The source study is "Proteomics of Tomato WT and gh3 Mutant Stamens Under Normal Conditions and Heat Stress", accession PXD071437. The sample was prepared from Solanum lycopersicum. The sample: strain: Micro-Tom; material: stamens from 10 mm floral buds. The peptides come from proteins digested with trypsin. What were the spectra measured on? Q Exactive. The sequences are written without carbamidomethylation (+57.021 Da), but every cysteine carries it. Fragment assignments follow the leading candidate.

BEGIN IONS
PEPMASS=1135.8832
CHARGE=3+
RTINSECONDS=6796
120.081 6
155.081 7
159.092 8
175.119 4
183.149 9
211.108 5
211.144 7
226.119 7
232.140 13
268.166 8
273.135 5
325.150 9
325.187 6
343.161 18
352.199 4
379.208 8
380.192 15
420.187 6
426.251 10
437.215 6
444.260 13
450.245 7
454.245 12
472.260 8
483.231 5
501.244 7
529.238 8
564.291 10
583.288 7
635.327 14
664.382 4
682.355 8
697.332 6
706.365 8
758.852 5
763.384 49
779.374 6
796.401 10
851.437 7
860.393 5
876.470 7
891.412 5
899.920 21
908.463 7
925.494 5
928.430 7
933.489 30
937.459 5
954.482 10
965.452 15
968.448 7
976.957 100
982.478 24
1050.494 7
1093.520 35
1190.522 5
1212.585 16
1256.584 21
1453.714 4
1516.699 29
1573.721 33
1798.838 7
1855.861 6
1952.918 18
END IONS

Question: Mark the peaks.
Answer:
120.08,imm F
155.08,internal PG
159.09,imm W
175.12,y1
183.15,internal PL-CO
211.11,b2-H2O
211.14,internal PL
226.12,internal PQ
232.14,y2
268.17,internal PLG
325.15,b3-H2O
325.19,internal PIGG
343.16,b3
379.21,y3
380.19,internal PGPQ
437.22,internal PGPQG
450.25,y4
454.25,internal WPLG
501.24,a4
529.24,b4
564.29,y5
635.33,y6
664.38,internal PLGWPI
706.37,y7
758.85,y14^2+
763.38,y8
779.37,b7-NH3
796.40,b7
876.47,y9
891.41,y17-NH3^2+
899.92,y17^2+
928.43,y18^2+
933.49,y10
954.48,a8
965.45,b8-NH3
968.45,y19-NH3^2+
976.96,y19^2+
982.48,b8
1050.49,y20^2+
1093.52,y11
1212.59,y24^2+
1256.58,y12
1453.71,b13
1516.70,y14
1573.72,y15
1798.84,y17
1855.86,y18
1952.92,y19

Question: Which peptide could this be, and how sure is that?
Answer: {"EVNWPLGWPIGGFPGPQGPYYCGIGAANAFGR": "confident, 99%"}

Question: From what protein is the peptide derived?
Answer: Glutamine synthetase (LOC101261030, A0A3Q7GIP0), residues 138 to 169.

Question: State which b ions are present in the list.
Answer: b3, b4, b7, b8 and b13.

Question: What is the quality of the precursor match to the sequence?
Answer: The theoretical value, m/z 1135.8803, yields a relative error of +2.6 ppm.